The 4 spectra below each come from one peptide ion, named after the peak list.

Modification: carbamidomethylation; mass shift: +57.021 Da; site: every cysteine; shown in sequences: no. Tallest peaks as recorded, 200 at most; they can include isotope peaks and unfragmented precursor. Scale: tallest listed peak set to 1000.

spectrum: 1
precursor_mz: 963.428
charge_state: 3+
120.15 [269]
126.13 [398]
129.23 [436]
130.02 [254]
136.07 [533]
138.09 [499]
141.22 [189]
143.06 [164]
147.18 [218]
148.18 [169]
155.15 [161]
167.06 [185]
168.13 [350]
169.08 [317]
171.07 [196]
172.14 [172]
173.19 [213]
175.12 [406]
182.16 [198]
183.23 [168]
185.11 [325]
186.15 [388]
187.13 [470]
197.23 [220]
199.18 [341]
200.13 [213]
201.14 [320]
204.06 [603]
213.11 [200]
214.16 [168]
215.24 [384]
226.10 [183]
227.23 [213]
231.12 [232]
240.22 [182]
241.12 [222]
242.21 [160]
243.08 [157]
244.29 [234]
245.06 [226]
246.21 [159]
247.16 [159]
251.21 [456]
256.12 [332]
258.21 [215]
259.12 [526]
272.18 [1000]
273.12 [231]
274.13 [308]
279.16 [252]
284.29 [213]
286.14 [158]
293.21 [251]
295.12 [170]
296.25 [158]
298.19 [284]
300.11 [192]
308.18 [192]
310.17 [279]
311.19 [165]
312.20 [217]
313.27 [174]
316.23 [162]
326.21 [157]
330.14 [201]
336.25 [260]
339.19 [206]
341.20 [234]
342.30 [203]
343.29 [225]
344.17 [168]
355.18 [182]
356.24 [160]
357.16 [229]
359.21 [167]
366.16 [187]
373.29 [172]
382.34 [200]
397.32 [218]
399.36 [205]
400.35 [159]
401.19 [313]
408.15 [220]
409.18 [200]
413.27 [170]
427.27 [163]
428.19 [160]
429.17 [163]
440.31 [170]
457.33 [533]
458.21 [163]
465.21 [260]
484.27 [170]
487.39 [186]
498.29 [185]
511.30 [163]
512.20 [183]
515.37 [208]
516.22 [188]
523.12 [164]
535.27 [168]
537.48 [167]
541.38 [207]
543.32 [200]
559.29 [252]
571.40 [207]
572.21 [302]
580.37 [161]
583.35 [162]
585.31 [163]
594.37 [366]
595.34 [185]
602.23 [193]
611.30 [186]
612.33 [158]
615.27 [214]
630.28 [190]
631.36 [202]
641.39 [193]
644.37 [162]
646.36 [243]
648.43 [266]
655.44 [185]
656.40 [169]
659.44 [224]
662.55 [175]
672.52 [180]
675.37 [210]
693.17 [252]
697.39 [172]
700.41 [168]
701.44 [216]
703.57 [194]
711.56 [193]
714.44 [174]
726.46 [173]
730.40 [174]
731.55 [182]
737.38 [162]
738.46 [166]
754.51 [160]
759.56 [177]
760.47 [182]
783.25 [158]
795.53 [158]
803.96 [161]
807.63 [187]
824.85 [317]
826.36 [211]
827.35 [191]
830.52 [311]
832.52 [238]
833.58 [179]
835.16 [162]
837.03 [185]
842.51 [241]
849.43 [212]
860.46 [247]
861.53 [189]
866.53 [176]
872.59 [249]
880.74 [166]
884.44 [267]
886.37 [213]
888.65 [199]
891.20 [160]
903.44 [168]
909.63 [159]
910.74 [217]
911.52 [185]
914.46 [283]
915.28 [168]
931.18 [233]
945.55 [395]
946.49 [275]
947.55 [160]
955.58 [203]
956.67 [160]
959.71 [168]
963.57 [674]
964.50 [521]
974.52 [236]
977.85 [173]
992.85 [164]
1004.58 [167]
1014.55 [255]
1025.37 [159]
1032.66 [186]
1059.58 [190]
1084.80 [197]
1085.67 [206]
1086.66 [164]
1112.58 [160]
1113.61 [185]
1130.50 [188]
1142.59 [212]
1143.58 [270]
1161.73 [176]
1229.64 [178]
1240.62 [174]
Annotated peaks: 175.12 -> y1; 187.13 -> a2; 215.24 -> b2; 272.18 -> y2; 457.33 -> y4; 458.21 -> y4 isotope; 559.29 -> b6; 572.21 -> y5; 701.44 -> y6; 824.85 -> b17++; 830.52 -> y7; 860.46 -> b9; 945.55 -> y8; 946.49 -> y8 isotope; 1112.58 -> y9; 1240.62 -> y11 or b13-H2O
Candidates, best first:
1. LTLSGSDSVILGDTTTSGAS(+79.97)DEEDGQPR: 0.85
2. LTLSGSDSVILGDTTTS(+79.97)GASDEEDGQPR: 0.05
Positional isomers that this scan does not fully resolve.
Modifications: phosphorylation on S20
Explained intensity: 12%
Species: Homo sapiens
Order taken from the database: L1-T2, L3-S6, D7-V9, I10-S17, G18-A19, G25-Q26

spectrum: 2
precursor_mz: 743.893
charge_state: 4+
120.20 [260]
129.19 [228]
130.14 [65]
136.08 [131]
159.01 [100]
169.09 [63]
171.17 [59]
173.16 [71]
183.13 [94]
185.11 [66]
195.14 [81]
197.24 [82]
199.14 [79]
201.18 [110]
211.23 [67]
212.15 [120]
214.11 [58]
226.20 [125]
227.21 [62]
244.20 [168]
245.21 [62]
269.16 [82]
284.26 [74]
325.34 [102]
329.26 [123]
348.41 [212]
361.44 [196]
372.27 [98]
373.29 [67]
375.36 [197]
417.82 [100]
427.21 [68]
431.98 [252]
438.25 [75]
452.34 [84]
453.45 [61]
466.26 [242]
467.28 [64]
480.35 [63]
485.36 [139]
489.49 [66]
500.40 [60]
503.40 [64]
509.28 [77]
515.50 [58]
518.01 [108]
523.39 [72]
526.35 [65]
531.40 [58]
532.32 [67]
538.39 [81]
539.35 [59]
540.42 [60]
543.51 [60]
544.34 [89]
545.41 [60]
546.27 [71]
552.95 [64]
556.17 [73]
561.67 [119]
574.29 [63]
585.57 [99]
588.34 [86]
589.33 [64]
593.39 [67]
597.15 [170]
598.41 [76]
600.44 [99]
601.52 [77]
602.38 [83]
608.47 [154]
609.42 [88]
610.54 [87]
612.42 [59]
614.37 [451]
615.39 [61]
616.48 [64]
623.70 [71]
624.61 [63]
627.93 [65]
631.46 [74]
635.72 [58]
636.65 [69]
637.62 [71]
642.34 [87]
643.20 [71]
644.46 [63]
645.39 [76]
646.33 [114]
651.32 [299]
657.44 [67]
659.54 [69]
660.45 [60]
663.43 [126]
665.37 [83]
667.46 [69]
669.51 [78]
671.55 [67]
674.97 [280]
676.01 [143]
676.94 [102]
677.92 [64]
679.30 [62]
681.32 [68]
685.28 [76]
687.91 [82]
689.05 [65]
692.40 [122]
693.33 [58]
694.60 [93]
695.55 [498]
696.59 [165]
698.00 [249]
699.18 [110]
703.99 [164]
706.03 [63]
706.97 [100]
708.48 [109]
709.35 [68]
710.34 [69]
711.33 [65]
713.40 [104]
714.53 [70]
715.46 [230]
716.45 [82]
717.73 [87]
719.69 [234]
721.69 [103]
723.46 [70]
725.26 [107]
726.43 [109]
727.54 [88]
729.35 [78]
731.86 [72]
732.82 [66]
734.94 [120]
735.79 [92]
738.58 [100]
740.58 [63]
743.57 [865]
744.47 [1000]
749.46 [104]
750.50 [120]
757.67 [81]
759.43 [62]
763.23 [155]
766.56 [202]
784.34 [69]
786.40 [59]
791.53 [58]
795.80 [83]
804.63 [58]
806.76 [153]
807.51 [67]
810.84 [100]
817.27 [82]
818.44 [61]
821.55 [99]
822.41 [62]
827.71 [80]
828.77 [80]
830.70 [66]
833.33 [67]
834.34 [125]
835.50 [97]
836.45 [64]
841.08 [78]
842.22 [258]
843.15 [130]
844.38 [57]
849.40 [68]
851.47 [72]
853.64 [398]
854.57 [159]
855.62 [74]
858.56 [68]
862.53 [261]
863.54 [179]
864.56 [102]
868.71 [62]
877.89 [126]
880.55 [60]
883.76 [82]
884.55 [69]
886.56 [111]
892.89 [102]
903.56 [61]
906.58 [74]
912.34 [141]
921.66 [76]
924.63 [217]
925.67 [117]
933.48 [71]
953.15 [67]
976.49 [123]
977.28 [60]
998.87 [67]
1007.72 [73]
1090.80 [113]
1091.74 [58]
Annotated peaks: 129.19 -> a1 or y1-H2O; 214.11 -> b2; 244.20 -> y2; 329.26 -> b3; 348.41 -> y7++; 372.27 -> y4; 375.36 -> b6++; 431.98 -> b7++; 466.26 -> b4; 467.28 -> b4 isotope; 485.36 -> y5; 598.41 -> y6; 695.55 -> y7; 696.59 -> y7 isotope; 719.69 -> precursor-H3PO4++++; 749.46 -> b6; 763.23 -> b13++; 766.56 -> y8; 806.76 -> b14++; 842.22 -> b15++; 853.64 -> y9; 854.57 -> y9 isotope; 862.53 -> b7; 863.54 -> b7 isotope; 924.63 -> y10; 925.67 -> y10 isotope
Candidates, best first:
1. RGDHPWIPKPVQISAAS(+79.97)QASAPILGAPK: 0.85
2. RGDHPWIPKPVQIS(+79.97)AASQASAPILGAPK: 0.15
Positional isomers that this scan does not fully resolve.
Modifications: phosphorylation on S17
Explained intensity: 22%
Species: Homo sapiens
Order taken from the database: R1-G2, P5-W6, P8-I13, A16-Q18, G25-A26, P27-K28

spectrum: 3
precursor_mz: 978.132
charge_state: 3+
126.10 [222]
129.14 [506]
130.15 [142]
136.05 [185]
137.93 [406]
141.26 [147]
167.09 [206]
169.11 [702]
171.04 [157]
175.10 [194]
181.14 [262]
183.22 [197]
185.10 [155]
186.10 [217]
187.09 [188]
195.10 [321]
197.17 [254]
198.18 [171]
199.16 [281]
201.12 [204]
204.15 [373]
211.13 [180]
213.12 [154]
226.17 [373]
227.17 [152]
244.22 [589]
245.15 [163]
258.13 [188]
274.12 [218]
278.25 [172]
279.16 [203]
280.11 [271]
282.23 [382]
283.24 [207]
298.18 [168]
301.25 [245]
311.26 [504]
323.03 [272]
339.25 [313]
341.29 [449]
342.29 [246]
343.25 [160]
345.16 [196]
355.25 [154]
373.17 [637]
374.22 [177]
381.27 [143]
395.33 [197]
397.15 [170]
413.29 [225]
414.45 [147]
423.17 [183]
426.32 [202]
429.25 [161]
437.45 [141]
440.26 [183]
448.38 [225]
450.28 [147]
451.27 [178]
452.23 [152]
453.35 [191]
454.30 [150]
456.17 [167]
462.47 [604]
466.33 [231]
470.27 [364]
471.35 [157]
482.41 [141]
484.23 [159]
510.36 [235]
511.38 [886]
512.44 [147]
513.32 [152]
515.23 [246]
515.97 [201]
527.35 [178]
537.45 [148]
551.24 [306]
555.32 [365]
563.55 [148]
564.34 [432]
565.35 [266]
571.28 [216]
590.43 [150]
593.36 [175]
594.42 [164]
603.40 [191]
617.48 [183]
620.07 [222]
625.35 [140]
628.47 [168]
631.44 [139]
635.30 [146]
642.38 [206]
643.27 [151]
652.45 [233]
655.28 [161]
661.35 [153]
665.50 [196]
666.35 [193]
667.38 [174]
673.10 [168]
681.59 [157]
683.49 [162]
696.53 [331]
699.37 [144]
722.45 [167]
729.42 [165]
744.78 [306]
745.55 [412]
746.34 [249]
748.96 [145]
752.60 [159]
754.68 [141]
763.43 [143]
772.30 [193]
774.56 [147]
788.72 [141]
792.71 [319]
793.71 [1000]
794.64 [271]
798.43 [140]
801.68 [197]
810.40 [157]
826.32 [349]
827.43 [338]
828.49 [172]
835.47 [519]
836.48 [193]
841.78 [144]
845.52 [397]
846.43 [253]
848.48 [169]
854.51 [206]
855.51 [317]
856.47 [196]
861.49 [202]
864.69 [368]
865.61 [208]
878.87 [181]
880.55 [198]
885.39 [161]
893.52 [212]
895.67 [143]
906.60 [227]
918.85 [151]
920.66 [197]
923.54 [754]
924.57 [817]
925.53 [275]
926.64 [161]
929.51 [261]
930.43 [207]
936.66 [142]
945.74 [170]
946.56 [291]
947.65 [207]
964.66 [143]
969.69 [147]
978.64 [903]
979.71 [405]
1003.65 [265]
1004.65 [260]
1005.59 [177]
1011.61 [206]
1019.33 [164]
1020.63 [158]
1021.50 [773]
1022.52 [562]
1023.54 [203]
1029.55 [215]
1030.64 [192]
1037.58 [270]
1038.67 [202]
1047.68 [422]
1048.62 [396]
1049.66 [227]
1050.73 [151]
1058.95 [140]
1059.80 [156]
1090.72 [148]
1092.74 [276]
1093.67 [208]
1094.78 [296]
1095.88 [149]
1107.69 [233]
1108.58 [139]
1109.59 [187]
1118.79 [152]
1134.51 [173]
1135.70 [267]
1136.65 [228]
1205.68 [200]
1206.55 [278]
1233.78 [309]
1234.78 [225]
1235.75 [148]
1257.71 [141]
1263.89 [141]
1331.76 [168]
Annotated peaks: 175.10 -> y1; 195.10 -> b2; 339.25 -> b4; 355.25 -> y3-H2O; 373.17 -> y3; 374.22 -> y3 isotope; 511.38 -> y9++; 513.32 -> y5-H3PO4; 564.34 -> b6; 593.36 -> y5-H2O; 642.38 -> y6-H3PO4; 661.35 -> b7; 673.10 -> b14++; 729.42 -> y7-H3PO4; 774.56 -> b8; 801.68 -> b16++; 810.40 -> y7-NH3; 827.43 -> y7; 845.52 -> b9; 846.43 -> b9 isotope; 923.54 -> y9-H3PO4; 924.57 -> y8; 925.53 -> y8 isotope; 929.51 -> b10-NH3; 946.56 -> b10; 947.65 -> b10 isotope; 1021.50 -> y9; 1022.52 -> y9 isotope; 1029.55 -> b11-H2O; 1037.58 -> y10-H3PO4; 1038.67 -> y10-H3PO4 isotope; 1047.68 -> b11; 1233.78 -> y12-H3PO4; 1234.78 -> y12-H3PO4 isotope; 1257.71 -> b13; 1331.76 -> y12
Candidates, best first:
1. HGGSPQPLATTPLSQEPVNPPSEAS(+79.97)PTR: 0.95
Modifications: phosphorylation on S25
Explained intensity: 24%
Species: Homo sapiens
Order taken from the database: H1-G2, G3-S4, P5-Q6, P12-L13, Q15-E16, P17-N19, S22-S25, P26-T27

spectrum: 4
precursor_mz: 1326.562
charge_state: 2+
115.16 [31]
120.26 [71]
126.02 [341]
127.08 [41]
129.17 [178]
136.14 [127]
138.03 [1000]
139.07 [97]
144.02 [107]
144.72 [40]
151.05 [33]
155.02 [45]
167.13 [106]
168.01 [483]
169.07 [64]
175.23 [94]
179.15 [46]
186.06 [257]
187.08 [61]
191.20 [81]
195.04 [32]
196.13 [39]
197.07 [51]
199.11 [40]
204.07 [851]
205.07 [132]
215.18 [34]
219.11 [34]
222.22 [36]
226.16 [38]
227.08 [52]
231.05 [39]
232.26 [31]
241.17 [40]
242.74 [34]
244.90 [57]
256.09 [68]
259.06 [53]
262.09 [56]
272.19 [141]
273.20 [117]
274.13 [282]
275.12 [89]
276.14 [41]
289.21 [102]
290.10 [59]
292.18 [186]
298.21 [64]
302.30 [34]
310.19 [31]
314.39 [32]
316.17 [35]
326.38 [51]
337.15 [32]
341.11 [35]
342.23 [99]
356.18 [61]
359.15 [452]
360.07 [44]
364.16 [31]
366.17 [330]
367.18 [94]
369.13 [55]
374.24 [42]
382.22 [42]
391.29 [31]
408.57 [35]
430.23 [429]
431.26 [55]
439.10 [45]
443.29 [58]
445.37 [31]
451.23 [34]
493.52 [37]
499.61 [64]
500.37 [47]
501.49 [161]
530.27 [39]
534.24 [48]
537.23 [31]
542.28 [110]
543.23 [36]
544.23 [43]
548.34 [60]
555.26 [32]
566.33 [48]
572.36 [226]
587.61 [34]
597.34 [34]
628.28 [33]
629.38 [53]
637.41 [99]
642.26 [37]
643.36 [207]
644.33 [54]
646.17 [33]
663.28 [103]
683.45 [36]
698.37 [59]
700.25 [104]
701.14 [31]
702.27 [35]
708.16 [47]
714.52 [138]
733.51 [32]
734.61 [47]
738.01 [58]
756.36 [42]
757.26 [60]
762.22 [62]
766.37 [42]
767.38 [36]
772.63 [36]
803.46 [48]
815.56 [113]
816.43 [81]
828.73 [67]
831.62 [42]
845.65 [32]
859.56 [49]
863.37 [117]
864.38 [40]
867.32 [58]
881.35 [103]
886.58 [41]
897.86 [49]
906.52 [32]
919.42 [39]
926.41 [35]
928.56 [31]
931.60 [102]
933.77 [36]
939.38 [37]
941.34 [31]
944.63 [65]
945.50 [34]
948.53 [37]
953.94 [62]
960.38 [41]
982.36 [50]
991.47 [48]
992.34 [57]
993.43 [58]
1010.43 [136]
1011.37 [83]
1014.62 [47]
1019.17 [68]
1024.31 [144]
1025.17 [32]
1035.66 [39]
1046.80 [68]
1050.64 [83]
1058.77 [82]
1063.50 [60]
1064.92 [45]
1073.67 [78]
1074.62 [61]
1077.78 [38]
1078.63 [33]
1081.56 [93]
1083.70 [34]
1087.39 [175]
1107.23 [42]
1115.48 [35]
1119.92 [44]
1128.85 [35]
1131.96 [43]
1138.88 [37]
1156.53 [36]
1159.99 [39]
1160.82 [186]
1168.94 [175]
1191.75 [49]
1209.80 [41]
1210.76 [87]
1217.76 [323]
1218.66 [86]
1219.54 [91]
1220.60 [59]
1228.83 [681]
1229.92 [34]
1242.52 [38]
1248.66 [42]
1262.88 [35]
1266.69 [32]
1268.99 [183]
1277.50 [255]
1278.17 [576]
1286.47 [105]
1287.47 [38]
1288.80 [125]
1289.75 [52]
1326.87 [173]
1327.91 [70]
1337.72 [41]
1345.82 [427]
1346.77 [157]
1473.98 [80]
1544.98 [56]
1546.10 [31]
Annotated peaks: 120.26 -> F immonium; 136.14 -> Y immonium; 175.23 -> y1; 191.20 -> a2; 342.23 -> y3-NH3; 359.15 -> y3; 360.07 -> y3 isotope; 382.22 -> b3; 430.23 -> y4; 431.26 -> y4 isotope; 501.49 -> y5; 572.36 -> y6; 637.41 -> b6-H3PO4; 643.36 -> y7; 644.33 -> y7 isotope; 714.52 -> y8; 766.37 -> b7-H3PO4; 815.56 -> y9; 881.35 -> b8-H3PO4; 944.63 -> y10; 945.50 -> y10 isotope; 1010.43 -> b9-H3PO4; 1011.37 -> b9-H3PO4 isotope; 1024.31 -> y21++; 1058.77 -> y22-H3PO4++; 1073.67 -> y11; 1074.62 -> y11 isotope; 1081.56 -> b10-H3PO4; 1087.39 -> y23-H3PO4++; 1160.82 -> y12; 1217.76 -> y13; 1218.66 -> y13 isotope; 1266.69 -> b12-H3PO4; 1288.80 -> y14; 1337.72 -> b13-H3PO4; 1345.82 -> y15; 1346.77 -> y15 isotope; 1473.98 -> y16
Candidates, best first:
1. AFYGS(+79.97)EEDEAKGAGSEETAAAAAPSR: 0.99
Modifications: phosphorylation on S5
Explained intensity: 27%
Species: Homo sapiens
Order taken from the database: A1-Y3, G4-S5, E6-A10, P24-S25

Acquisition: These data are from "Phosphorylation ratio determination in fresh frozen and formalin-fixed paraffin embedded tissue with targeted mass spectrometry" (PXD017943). The biological material was derived from Homo sapiens. Data acquired on Orbitrap Fusion Lumos. Fragment masses are of low resolution, good to about 0.5 m/z.